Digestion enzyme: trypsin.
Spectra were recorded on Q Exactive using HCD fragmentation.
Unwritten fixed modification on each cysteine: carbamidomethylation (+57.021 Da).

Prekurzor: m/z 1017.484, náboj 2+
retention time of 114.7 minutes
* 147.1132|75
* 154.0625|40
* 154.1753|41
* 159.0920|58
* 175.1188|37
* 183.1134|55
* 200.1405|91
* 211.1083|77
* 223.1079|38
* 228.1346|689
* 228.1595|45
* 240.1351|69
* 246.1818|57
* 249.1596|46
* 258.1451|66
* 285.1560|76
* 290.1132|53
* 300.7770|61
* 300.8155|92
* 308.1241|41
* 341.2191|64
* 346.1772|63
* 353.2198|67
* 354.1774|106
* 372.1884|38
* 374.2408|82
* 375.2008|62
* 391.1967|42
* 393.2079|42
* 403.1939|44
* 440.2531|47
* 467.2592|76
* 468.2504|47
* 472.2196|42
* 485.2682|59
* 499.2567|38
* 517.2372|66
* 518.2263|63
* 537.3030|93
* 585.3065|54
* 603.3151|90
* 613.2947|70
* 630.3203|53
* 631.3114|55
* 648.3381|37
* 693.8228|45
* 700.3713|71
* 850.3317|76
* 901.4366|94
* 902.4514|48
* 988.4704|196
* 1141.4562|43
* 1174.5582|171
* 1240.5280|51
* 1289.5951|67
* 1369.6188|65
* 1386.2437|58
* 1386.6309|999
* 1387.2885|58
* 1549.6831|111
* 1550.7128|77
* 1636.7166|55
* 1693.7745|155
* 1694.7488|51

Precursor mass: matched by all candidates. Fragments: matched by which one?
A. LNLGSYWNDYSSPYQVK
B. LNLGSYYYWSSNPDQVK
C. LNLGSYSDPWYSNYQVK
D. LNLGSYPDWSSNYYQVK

D

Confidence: near certain
Peaks accounted for:
y1 +K: 147.1132
y2 +V: 246.1818
y3 +Q: 374.2408
y4 +Y: 537.3030
y5 +Y: 700.3713
y7 +SN: 901.4366
y8 +S: 988.4704
y9 +W: 1174.5582
y10 +D: 1289.5951
y11 +P: 1386.6309
y11^2: 693.8228
y12 +Y: 1549.6831
y13 +S: 1636.7166
y14 +G: 1693.7745
b2 +LN: 228.1346
b3 +L: 341.2191
b5 +GS: 485.2682
b6 +Y: 648.3381
y11-NH3: 1369.6188
b2-NH3: 211.1083
b5-H2O: 467.2592
b5-NH3: 468.2504
b6-H2O: 630.3203
b6-NH3: 631.3114
a2: 200.1405
internal-LGS-H2O: 240.1351
internal-LGS: 258.1451
internal-NLG: 285.1560
internal-GSY-H2O: 290.1132
internal-GSY: 308.1241
internal-NLGS: 372.1884
internal-YQV: 391.1967
W immonium: 159.0920